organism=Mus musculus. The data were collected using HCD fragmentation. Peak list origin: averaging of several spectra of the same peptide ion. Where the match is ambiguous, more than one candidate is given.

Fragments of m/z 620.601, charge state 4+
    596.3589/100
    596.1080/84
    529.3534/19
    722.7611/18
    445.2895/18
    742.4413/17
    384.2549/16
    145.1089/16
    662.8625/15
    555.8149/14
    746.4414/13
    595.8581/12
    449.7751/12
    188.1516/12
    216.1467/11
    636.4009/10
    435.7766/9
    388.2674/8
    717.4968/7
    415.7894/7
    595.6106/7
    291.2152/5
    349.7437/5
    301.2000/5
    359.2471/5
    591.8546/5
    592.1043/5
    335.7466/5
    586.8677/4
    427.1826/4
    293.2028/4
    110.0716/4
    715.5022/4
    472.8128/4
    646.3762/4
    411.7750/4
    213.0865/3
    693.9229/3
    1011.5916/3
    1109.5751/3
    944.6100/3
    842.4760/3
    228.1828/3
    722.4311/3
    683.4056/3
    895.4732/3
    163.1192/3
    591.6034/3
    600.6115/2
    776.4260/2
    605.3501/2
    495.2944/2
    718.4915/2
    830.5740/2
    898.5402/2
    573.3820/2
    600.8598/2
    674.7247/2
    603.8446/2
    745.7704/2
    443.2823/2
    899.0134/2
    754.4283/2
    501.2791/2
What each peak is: y1 +K[+144.1021] = 291.22; y2 +P = 388.27; y3 +G = 445.29; y4(2+) +K[+144.1021] = 359.25; y5 +I = 830.57; y5(2+) = 415.79; y6 +N = 944.61; y6(2+) = 472.81; y7(2+) +L = 529.35; y8(2+) +D = 586.87; y9(2+) +V = 636.40; y10(2+) +D = 693.92; y11(2+) +P = 742.44; y11(3+) = 495.29; b1 +[+144.1021]-A = 216.15; b3(2+) +PK[+144.1021] = 293.20; b4(2+) +I = 349.74; y13-H3PO4(2+) = 842.48; y14-H3PO4(2+) = 899.01; b5-H3PO4(2+) = 384.25; b6-H3PO4 = 898.54; b6-H3PO4(2+) = 449.78; b8-H3PO4(2+) = 555.81; b9-H3PO4(2+) = 605.35; b10-H3PO4(2+) = 662.86; b12-H3PO4(2+) = 776.43; a1 = 188.15; prec-H3PO4(4+) = 596.11; internal PD = 213.09; internal PDVD = 427.18; intact tag = 145.11; prec-H3PO4(4+) isotope = 596.36
Match: [+144.1021]-APK[+144.1021]IS[+79.9663]MPDVDLNIK[+144.1021]GPK[+144.1021] - very strong
Modifications: an iTRAQ 4-plex tag on the N-terminus, an iTRAQ 4-plex tag on K3, phosphorylation on S5, an iTRAQ 4-plex tag on K14 and an iTRAQ 4-plex tag on K17
Elemental formula: C97[13C]12H188N25[15N]4O31PS
Order taken from the database: P2-K3, S5-M6